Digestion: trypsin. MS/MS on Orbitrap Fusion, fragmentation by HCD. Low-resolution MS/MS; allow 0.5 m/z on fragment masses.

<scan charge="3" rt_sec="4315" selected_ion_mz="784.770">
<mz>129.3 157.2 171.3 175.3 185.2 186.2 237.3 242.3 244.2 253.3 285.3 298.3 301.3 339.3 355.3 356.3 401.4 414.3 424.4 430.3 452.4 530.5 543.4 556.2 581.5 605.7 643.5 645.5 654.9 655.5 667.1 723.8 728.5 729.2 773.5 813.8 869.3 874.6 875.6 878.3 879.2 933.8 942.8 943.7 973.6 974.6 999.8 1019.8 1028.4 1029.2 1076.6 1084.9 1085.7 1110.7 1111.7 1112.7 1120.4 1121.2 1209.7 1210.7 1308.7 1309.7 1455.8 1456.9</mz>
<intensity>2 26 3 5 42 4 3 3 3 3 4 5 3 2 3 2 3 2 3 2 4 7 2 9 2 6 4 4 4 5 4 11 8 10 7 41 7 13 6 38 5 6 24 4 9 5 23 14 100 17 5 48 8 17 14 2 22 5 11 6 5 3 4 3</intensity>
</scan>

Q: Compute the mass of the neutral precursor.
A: Taking the proton mass 1.00728 off the m/z and then multiplying by 3 gives 2351.288 Da.

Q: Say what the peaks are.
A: 175.3 = y1; 401.4 = y3; 530.5 = y4; 645.5 = y5; 773.5 = y6; 874.6 = y7; 973.6 = y8; 1110.7 = y9; 556.2 = y9(2+); 1209.7 = y10; 1308.7 = y11; 654.9 = y11(2+); 1455.8 = y12; 728.5 = y12(2+); 813.8 = y14(2+); 878.3 = y15(2+); 942.8 = y16(2+); 999.8 = y17(2+); 1028.4 = y18(2+); 1084.9 = y19(2+); 723.8 = y19(3+); 1120.4 = y20(2+); 185.2 = b2; 298.3 = b3; 355.3 = b4; 452.4 = b5-NH3; 157.2 = a2; 875.6 = y7 13C; 974.6 = y8 13C; 1111.7 = y9 13C; 1210.7 = y10 13C; 1309.7 = y11 13C; 1456.9 = y12 13C

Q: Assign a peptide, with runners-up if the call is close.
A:
  IALGNEEGLFVVHVTKDEIIR, 99%

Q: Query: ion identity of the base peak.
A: The ion at m/z 1028.4 is y18(2+), corresponding to the last 18 residues (GNEEGLFVVHVTKDEIIR), charge 2+.